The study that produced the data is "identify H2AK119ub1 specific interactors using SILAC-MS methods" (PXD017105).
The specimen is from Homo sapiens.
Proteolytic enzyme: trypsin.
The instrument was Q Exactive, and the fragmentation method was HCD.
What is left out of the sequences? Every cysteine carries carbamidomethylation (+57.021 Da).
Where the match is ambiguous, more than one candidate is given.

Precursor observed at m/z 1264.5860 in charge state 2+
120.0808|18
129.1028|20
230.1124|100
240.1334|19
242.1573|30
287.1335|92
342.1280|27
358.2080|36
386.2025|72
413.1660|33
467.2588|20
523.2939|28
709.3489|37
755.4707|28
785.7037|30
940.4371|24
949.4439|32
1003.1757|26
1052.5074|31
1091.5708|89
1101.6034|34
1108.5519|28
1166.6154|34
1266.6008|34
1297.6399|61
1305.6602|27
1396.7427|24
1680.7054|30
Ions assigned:
- 120.0808: F immonium
- 230.1124: b2
- 242.1573: y2
- 287.1335: b3
- 358.2080: a4
- 386.2025: b4
- 467.2588: b5-H2O
- 523.2939: y4
- 709.3489: y6
- 1052.5074: y9
Peptide call: TQGVVFESPEESADQSQADR[+10.0083]DSK[+8.0142]
Estimated probability: 90%
PTMs: a heavy SILAC label on R20 and a heavy SILAC label on K23; Precursor mass error: +5.7 ppm; Explained intensity: 44%; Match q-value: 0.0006; From protein: 5' exonuclease Apollo (DCLRE1B, Q9H816); Taxon: Homo sapiens; Measured neutral mass: 2527.157 Da; Residues the ladder does not order: T1-Q2, V5-D14, Q15-Q17, A18-D19, R20-D21, S22-K23